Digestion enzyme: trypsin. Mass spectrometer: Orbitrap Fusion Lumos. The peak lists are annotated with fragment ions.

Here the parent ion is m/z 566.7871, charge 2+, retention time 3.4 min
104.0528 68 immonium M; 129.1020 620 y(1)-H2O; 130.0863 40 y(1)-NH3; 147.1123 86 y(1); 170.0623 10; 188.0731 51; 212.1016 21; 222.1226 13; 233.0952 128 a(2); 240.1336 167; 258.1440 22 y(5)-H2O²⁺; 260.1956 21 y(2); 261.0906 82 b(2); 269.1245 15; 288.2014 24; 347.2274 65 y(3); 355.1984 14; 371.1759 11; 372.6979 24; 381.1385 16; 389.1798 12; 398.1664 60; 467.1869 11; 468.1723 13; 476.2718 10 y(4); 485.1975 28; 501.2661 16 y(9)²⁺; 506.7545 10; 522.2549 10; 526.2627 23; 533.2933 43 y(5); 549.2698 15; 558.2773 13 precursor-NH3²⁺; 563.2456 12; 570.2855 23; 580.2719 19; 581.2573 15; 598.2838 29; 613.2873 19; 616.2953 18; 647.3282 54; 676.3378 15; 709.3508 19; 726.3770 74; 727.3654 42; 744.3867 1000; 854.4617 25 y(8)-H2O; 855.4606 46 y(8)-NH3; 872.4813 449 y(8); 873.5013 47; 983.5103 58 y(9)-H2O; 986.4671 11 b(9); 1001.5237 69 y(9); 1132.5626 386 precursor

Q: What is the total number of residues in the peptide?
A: The peptide is 10 residues long.

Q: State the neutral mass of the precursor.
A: Subtract 1.00728 from the m/z and multiply the result by 2: 1131.560 Da.

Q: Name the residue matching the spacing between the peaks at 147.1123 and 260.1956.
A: The match is leucine or isoleucine (L/I): gap 113.0833, residue mass 113.0841.

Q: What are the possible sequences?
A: MENPKGESLK - 99%

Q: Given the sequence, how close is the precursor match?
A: Using the theoretical m/z of 566.7870, one obtains an error of +0.2 ppm.